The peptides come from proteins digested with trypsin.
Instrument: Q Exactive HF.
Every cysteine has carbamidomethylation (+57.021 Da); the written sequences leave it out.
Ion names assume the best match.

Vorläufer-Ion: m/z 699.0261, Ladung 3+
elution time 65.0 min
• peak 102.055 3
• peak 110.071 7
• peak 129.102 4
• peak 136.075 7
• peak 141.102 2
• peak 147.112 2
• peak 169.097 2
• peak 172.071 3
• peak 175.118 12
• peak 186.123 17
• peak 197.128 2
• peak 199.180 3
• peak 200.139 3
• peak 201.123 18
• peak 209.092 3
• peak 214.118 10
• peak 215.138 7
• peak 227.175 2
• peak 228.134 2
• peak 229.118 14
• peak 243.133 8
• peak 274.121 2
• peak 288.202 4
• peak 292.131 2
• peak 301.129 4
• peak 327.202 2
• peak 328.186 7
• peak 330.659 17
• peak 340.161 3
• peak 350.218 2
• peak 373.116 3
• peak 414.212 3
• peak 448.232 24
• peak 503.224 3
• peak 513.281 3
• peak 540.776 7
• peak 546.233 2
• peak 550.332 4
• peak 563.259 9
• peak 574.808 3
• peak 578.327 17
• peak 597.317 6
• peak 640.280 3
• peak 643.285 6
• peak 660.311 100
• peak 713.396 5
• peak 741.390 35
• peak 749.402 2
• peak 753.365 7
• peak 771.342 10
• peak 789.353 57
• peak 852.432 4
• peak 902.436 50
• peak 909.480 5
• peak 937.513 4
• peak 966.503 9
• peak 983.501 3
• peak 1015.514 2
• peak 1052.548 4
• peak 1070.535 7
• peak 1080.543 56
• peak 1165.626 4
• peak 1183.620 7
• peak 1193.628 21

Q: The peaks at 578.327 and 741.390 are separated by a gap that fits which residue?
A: A difference of 163.063 is observed; it matches tyrosine (Y), residue mass 163.063.

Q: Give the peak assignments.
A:
- 102.055: E immonium
- 110.071: H immonium
- 136.075: Y immonium
- 141.102: internal PA-CO
- 169.097: internal PA
- 172.071: internal GN
- 175.118: y1
- 199.180: internal II-CO
- 200.139: internal NI-CO
- 201.123: a2
- 215.138: internal IE-CO
- 227.175: internal II
- 228.134: internal NI
- 229.118: b2
- 243.133: internal IE
- 274.121: internal CI
- 288.202: y2
- 301.129: internal HY
- 328.186: b3
- 330.659: y5²⁺
- 340.161: internal PAGN
- 350.218: internal VLH
- 373.116: internal PDC
- 414.212: internal LHY
- 448.232: y3
- 513.281: internal VLHY
- 540.776: b10²⁺
- 546.233: y4-NH3
- 550.332: a5
- 563.259: y4
- 578.327: b5
- 597.317: b11²⁺
- 643.285: y5-NH3
- 660.311: y5
- 713.396: a6
- 741.390: b6
- 771.342: y6-H2O
- 789.353: y6
- 902.436: y7
- 909.480: b8
- 966.503: b9
- 1015.514: y8
- 1052.548: a10
- 1080.543: b10
- 1165.626: a11
- 1193.628: b11

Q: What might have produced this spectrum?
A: DLVLHYPAGNIIEPDCIR (confidence 0.99)

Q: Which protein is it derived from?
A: DnaJ homolog subfamily A member 2-like (LOC116301870, A0A6P8IJI2, Actinia tenebrosa), residues 291 to 308.

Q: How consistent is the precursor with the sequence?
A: The computed m/z is 699.0262; the error is therefore -0.2 ppm.

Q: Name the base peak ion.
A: At m/z 660.311: y5, corresponding to the last 5 residues (PDCIR), charge 1+.